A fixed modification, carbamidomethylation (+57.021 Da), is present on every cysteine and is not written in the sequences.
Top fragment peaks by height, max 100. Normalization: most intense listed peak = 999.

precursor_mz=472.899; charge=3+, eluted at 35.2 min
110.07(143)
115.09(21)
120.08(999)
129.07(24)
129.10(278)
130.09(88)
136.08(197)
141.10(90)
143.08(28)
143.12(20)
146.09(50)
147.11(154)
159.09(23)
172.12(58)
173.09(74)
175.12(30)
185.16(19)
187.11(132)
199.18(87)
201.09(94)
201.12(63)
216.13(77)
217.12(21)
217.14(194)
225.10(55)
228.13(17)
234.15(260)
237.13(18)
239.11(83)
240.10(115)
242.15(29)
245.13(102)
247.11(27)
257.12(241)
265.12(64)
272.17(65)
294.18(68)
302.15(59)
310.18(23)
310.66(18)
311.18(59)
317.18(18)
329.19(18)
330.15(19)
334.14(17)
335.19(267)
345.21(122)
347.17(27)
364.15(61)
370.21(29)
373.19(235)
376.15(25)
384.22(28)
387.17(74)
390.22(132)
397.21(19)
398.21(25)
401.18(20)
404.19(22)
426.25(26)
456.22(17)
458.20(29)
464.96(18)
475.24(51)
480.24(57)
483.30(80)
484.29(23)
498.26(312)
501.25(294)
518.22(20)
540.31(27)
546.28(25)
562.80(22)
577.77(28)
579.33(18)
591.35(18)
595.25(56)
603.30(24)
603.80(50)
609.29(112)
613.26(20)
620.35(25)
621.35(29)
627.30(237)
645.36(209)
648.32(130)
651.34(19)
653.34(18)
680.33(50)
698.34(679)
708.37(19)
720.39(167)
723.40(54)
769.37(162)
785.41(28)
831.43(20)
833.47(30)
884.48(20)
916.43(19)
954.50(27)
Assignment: MIQQFAAEYTSK [almost certain, 99%]
Molecular formula: C63H97N15O20S; Explained intensity: 66%; Bond coverage: 10 of 11; Taxon: Homo sapiens; Order not shown by the fragments: M1-I2
Fragment ions: int AA-28 (115.09) | imm F (120.08) | y1-18 (129.10) | y1-17 (130.09) | imm Y (136.08) | int AA (143.08) | y1 (147.11) | y3-18^2 (159.09) | int AE-28 (173.09) | int AE (201.09) | y2-18 (216.13) | y2-17 (217.12) | a2 (217.14) | y2 (234.15) | int IQ (242.15) | b2 (245.13) | int YT-18 (247.11) | int QQ (257.12) | int YT (265.12) | y3-18 (317.18) | y3 (335.19) | int QFA (347.17) | int AEY (364.15) | int IQQ (370.21) | b3 (373.19) | int QQF (404.19) | y4-18 (480.24) | y4 (498.26) | b4 (501.25) | y10-18^2 (577.77) | y5-18 (609.29) | y5 (627.30) | b5 (648.32) | y6-18 (680.33) | y6 (698.34) | y7 (769.37) | y8 (916.43)

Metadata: Sample species: Homo sapiens. The digesting enzyme was trypsin. Tandem mass spectra were obtained by HCD.